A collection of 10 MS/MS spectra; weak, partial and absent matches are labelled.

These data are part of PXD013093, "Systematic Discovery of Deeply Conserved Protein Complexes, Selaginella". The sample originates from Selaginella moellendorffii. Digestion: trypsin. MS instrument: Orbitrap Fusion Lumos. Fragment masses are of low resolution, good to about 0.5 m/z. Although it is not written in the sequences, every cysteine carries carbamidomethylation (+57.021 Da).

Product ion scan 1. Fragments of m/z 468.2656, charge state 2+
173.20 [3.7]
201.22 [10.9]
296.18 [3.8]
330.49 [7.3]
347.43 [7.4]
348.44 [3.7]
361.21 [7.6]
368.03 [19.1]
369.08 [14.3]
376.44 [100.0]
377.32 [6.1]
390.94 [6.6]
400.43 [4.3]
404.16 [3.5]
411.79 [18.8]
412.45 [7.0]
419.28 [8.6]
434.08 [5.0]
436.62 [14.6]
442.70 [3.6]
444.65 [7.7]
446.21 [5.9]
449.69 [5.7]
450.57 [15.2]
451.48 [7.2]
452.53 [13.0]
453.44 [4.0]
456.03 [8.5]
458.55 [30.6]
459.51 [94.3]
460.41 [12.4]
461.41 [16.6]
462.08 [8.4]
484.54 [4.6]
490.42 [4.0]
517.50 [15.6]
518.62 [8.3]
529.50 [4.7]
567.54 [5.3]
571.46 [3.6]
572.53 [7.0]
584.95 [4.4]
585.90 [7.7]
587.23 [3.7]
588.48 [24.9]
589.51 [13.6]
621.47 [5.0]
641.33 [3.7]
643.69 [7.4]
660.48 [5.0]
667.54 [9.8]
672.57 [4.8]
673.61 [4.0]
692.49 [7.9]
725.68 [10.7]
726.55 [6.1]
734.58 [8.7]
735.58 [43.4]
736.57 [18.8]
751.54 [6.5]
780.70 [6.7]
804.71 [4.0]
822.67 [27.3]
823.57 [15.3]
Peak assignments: 347.43 (y3); 460.41 (y4); 517.50 (y5); 588.48 (y6); 735.58 (y7); 822.67 (y8); 411.79 (y8++); 201.22 (b2); 419.28 (b4); 173.20 (a2); 459.51 (parent-H2O++); 736.57 (y7 13C); 823.57 (y8 13C)
Suggested sequence: ISM(+15.99)AGLSLK 85%
Calculated mass: 934.5158 Da

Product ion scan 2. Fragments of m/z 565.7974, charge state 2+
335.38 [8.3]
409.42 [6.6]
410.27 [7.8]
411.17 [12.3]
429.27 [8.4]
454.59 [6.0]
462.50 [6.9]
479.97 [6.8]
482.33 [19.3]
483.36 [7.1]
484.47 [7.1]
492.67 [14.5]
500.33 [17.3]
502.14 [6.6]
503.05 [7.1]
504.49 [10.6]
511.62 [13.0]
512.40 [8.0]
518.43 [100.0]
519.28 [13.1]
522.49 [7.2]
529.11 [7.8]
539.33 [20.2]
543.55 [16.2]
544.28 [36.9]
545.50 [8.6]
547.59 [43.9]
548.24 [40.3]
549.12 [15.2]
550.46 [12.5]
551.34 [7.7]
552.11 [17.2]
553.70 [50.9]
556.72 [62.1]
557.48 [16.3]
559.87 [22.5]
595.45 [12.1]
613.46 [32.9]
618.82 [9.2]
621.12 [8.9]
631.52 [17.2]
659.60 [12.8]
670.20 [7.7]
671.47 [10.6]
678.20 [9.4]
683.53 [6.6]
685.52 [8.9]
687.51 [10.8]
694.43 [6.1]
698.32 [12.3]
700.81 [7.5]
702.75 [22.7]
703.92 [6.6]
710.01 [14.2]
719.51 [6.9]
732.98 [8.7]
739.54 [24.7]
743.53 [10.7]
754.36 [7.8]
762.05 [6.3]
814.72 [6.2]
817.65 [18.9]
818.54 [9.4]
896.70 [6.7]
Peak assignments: 518.43 (y4); 631.52 (y5); 817.65 (y7); 409.42 (y7++); 429.27 (b4); 500.33 (b5); 613.46 (b6); 685.52 (y6-NH3); 482.33 (b5-H2O); 595.45 (b6-H2O); 556.72 (parent-H2O++); 483.36 (b5-H2O 13C); 519.28 (y4 13C); 818.54 (y7 13C)
Suggested sequence: EAIDAIPM(+15.99)VR 65%

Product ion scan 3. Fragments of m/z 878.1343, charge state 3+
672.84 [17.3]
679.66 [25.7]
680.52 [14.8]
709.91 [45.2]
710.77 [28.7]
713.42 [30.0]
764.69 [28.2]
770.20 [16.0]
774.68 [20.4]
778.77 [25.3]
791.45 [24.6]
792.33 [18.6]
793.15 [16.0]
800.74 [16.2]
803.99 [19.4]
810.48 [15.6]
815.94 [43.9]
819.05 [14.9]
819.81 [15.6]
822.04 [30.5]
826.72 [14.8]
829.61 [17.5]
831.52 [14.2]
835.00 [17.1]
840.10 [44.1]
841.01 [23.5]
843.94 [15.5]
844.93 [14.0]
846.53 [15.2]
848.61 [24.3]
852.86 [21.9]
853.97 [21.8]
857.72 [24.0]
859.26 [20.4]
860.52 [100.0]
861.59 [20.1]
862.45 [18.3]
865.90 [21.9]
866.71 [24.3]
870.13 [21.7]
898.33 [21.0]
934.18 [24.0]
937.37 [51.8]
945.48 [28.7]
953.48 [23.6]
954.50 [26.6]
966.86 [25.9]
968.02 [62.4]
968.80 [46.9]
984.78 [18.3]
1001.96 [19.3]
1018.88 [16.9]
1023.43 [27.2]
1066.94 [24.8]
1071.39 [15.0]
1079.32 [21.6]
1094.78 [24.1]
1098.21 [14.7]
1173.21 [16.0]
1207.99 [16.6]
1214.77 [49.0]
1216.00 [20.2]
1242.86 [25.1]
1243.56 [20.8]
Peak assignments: none made
Suggested sequence: unassigned

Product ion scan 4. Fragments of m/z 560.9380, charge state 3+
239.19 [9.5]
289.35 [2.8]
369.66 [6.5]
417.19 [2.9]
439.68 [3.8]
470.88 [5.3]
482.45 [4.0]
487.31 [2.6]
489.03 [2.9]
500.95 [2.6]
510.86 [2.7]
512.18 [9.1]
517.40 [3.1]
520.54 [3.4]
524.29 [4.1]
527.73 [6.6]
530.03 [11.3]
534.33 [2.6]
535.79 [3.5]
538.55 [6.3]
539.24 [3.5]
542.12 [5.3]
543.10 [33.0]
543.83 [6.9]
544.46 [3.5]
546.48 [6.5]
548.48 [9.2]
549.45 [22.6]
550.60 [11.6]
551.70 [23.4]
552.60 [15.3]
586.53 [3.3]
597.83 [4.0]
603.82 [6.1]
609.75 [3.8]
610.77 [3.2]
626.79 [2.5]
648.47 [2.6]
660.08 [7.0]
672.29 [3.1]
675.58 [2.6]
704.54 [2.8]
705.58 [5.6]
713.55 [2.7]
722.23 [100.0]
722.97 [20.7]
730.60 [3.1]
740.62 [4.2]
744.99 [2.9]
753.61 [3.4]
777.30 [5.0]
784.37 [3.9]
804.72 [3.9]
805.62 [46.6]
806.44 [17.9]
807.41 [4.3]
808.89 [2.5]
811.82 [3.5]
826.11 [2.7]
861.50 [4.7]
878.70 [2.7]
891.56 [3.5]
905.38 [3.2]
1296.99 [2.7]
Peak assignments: 551.70 (y11++); 722.23 (y14++); 239.19 (b2); 539.24 (b11++); 603.82 (b12++); 512.18 (b15+++); 543.10 (y11-H2O++)
Suggested sequence: THPQDGPAAMAEEAKK 75%

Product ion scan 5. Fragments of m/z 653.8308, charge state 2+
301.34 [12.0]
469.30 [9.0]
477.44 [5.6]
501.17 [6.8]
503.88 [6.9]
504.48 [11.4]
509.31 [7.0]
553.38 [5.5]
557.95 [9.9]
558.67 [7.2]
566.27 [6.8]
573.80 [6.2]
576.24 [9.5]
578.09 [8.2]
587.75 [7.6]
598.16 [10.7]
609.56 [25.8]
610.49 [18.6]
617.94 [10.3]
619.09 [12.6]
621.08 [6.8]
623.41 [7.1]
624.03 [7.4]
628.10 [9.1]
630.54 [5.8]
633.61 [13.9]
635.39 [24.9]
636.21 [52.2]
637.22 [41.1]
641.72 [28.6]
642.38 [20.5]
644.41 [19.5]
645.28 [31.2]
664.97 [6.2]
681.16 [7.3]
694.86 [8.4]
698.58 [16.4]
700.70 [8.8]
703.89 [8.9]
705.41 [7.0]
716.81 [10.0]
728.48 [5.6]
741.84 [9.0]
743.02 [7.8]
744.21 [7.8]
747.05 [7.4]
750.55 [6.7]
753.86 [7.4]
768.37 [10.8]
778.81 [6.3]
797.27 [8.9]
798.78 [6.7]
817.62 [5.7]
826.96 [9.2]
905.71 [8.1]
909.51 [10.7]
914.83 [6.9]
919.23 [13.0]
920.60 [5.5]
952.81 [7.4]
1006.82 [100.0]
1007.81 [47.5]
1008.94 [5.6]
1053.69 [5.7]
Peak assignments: 609.56 (y5); 909.51 (y7); 1006.82 (y8); 301.34 (b3); 698.58 (b6); 728.48 (y6-H2O); 645.28 (parent-H2O++); 1007.81 (y8 13C)
Suggested sequence: NSVPYHPLHDK 40%

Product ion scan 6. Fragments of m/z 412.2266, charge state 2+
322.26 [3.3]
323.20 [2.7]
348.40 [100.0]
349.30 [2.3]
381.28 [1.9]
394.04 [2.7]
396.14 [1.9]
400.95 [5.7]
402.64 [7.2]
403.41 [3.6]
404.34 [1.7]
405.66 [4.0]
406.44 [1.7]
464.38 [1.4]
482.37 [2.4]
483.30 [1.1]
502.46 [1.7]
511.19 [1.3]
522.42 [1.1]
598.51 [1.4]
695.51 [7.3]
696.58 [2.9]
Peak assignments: 322.26 (y2); 695.51 (y5); 348.40 (y5++); 696.58 (y5 13C)
Suggested sequence: GAPYIFR 50%

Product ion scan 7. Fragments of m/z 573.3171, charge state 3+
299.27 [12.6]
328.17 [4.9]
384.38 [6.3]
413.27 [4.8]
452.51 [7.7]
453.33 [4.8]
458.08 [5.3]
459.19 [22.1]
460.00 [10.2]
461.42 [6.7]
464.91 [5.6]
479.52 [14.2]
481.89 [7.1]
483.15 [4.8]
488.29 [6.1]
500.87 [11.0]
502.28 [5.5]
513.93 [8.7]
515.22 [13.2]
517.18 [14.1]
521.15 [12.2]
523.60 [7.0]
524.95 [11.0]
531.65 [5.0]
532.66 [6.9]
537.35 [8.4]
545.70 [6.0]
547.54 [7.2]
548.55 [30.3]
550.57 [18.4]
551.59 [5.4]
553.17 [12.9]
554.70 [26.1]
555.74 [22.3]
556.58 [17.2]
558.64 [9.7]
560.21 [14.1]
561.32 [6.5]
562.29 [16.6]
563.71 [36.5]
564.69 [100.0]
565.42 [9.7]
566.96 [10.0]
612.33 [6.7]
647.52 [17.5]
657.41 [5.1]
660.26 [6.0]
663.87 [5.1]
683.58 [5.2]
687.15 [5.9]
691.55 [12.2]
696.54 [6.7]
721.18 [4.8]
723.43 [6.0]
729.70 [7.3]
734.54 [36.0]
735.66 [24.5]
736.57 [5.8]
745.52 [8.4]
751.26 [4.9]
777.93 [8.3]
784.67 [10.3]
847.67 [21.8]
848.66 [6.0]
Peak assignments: none made
Suggested sequence: none found

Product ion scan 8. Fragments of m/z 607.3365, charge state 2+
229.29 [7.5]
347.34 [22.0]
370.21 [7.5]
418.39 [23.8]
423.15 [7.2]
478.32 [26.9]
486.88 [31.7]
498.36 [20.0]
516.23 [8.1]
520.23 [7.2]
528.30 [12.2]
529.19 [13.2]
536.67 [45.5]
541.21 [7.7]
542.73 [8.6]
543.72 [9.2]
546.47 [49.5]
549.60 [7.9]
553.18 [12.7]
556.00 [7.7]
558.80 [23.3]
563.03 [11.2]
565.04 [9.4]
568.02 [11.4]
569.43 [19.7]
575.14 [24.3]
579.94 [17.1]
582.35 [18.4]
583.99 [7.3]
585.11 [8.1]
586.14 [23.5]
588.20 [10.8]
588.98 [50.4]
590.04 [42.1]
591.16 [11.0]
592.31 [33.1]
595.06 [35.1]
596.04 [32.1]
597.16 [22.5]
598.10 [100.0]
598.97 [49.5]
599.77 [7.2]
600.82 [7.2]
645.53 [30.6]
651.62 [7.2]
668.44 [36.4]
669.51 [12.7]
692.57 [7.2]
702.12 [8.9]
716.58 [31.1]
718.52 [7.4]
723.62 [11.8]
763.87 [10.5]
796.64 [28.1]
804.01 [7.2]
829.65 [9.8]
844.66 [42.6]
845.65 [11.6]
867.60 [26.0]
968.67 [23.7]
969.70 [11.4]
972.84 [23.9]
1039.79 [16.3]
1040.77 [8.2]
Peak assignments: 418.39 (y3); 716.58 (y6); 844.66 (y7); 423.15 (y7++); 972.84 (y8); 486.88 (y8++); 543.72 (y9++); 498.36 (b4); 796.64 (b7); 1039.79 (b9); 845.65 (y7 13C); 1040.77 (b9 13C)
Suggested sequence: QLKQQLGQDR 80%

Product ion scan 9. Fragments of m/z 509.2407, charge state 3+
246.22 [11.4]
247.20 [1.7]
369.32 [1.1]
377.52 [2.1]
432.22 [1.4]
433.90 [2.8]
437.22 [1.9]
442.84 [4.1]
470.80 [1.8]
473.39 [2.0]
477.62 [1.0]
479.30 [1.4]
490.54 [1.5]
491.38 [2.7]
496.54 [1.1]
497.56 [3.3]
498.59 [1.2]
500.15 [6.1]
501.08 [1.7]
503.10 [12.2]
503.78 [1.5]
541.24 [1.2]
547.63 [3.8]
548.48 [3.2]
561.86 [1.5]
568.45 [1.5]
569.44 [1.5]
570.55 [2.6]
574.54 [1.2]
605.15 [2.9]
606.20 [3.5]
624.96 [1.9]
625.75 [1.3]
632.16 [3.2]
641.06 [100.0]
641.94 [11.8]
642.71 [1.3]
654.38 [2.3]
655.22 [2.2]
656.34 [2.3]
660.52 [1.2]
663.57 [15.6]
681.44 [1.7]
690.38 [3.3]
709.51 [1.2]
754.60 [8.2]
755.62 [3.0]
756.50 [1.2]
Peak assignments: 246.22 (y2); 491.38 (y5); 654.38 (y6); 442.84 (y8++); 641.06 (b11++); 690.38 (b12++)
Suggested sequence: VYDYTTEYSASVK 85%
Calculated mass: 1524.6984 Da

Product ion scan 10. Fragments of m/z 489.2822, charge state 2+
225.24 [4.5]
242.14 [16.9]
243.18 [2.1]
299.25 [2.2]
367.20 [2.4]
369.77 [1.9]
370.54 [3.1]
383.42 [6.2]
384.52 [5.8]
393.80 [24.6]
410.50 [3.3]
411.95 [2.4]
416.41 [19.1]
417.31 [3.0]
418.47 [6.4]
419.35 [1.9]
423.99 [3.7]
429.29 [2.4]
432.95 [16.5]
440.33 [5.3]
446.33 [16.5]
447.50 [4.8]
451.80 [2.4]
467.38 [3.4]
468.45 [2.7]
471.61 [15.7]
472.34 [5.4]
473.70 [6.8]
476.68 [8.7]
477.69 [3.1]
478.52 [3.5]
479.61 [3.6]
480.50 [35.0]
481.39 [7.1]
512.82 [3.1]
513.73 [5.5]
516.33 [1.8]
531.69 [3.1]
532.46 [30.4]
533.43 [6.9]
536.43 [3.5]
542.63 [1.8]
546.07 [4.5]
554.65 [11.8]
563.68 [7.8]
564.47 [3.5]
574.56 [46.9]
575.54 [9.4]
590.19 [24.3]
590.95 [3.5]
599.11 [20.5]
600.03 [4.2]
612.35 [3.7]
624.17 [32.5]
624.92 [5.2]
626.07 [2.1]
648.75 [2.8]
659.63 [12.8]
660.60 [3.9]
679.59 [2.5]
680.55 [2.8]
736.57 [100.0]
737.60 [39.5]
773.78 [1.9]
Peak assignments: 532.46 (y4); 679.59 (y5); 736.57 (y6); 432.95 (y7++); 242.14 (b2); 299.25 (b3); 446.33 (b4); 225.24 (b2-NH3); 429.29 (b4-NH3); 480.50 (parent-H2O++); 447.50 (b4 13C); 533.43 (y4 13C); 737.60 (y6 13C)
Suggested sequence: LQGFPIFR 45%